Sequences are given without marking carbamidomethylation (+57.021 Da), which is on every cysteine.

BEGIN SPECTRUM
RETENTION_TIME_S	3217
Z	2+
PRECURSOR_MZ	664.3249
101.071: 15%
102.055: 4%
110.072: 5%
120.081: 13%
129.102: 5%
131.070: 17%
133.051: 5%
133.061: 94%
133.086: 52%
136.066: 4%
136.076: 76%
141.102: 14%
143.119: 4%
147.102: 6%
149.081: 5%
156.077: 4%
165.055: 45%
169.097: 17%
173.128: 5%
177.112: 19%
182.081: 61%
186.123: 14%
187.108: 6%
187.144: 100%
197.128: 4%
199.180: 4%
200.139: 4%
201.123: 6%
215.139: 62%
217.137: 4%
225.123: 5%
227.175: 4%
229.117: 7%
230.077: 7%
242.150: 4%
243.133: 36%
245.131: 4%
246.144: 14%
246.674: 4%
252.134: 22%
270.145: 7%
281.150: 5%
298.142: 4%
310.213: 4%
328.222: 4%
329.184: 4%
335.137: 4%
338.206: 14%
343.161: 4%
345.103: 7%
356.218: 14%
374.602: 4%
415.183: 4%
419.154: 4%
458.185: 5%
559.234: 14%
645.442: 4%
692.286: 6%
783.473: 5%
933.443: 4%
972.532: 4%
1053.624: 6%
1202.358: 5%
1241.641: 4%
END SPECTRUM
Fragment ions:
immonium Y 136.08
a2 215.14
y1 182.08
b2 243.13
b3-18 338.21
b3 356.22
b2-18 225.12
y2 281.15
int. LEDG 415.18
a1 102.06
a3 328.22
int. GYN 335.14
Suggested sequence: ELLLEDGYNVY
Conf.: very strong, 99%
Could also be: none found
Mods: none | Matched intensity: 31% | Bond coverage: 4 of 10 | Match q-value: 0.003 | Cleavage: one end was not made by the enzyme | Order taken from the database: E1-L2, L4-N9

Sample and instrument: Digestion of the proteins employed trypsin. Spectra were acquired on Q Exactive HF.